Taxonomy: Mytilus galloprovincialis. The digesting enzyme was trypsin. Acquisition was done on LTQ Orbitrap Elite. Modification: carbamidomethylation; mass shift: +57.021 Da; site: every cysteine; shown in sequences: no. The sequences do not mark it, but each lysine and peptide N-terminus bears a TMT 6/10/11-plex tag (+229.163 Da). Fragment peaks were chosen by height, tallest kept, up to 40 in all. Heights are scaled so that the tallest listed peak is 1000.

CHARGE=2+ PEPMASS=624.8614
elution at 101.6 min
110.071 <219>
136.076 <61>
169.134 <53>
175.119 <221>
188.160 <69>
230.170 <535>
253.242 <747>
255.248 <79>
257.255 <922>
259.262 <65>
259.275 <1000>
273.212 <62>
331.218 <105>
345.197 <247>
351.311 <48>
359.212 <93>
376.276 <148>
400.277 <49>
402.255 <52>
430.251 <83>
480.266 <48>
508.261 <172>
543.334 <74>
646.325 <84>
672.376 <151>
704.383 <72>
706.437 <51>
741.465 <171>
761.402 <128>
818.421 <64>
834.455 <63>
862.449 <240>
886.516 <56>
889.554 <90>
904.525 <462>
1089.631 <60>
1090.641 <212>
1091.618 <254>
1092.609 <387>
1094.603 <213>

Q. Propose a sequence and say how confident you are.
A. DYPVGTIVR (prob. 99%)

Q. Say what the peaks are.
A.
- 136.076: immonium Y
- 175.119: y1
- 230.170: cleaved tag
- 345.197: b1
- 480.266: a2
- 508.261: b2
- 704.383: b4
- 741.465: y7
- 761.402: b5
- 834.455: a6
- 862.449: b6
- 886.516: y8-H2O
- 904.525: y8

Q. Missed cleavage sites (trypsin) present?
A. Zero.